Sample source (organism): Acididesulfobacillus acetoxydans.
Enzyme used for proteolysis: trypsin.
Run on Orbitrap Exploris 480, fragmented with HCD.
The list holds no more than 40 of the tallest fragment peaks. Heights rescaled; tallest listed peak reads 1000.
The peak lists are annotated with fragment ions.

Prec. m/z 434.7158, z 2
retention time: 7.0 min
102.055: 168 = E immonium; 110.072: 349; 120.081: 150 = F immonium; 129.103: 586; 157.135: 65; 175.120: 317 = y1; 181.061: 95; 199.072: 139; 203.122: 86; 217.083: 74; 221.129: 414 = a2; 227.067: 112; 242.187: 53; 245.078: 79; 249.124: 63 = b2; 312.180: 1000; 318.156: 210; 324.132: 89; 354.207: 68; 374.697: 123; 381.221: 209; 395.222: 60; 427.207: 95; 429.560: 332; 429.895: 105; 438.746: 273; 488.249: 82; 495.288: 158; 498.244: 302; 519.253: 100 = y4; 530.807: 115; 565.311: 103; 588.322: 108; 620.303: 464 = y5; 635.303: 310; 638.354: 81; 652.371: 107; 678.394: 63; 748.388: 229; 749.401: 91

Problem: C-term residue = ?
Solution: The residue is arginine (R).

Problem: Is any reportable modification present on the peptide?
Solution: None to report.

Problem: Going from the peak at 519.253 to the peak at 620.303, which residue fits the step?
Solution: Spacing 101.050 -> threonine (T), residue mass 101.048.

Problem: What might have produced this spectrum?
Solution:
#1 TFTNTER - 0.95

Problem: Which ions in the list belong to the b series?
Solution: b2.